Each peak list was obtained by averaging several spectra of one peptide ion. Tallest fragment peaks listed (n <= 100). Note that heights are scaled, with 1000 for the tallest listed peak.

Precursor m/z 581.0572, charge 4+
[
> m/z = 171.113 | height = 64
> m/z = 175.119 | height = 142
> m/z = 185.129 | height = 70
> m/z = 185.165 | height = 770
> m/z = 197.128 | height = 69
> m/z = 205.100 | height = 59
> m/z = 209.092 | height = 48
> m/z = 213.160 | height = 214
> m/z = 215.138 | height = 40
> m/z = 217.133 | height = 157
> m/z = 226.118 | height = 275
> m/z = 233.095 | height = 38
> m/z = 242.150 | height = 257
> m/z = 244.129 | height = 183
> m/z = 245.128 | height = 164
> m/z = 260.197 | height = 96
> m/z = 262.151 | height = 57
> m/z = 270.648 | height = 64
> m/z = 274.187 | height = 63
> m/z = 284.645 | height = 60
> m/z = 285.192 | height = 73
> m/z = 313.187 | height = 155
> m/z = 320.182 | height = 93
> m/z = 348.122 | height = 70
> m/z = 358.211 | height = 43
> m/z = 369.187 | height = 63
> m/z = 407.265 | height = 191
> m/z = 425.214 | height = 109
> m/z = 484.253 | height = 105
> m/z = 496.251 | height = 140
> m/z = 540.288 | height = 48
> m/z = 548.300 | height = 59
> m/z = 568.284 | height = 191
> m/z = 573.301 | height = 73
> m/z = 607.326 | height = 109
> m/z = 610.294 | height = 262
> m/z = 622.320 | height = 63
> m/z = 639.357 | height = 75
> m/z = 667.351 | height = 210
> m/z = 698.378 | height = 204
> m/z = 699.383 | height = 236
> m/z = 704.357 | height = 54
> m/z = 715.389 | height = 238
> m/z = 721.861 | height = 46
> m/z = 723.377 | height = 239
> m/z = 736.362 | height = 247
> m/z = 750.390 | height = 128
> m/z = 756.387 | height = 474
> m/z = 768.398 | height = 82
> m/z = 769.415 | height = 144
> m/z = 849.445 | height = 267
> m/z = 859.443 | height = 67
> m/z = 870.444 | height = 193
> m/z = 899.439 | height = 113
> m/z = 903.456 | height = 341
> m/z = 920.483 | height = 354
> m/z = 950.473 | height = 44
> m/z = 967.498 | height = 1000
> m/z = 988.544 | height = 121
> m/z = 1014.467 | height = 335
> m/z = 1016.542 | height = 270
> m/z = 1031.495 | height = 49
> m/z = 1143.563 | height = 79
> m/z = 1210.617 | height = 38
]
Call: VLPDRQAVTMDKPFLNAYSR
Estimated probability: 0.99
Protein: Malate synthase A (aceB, P08997); Taxon: Escherichia coli; Residues the ladder does not order: V1-L2, P3-V8, T9-M10
Fragment assignments:
* 967.498 = y8
* 185.165 = a2
* 610.294 = y5
* 723.377 = y6
* 213.160 = b2
* 667.351 = internal PDRQAV
* 870.444 = y7
* 568.284 = internal PDRQA
* 175.119 = y1
* 496.251 = y4
* 425.214 = y3
* 484.253 = y8 2+
* 348.122 = internal TMD
* 369.187 = internal PDR
* 548.300 = y9 2+
* 262.151 = y2
* 721.861 = y12 2+
* 950.473 = y8-NH3
* 358.211 = internal PFL
* 1210.617 = y10

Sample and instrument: The analysed material came from Escherichia coli. Peptides were fragmented with HCD.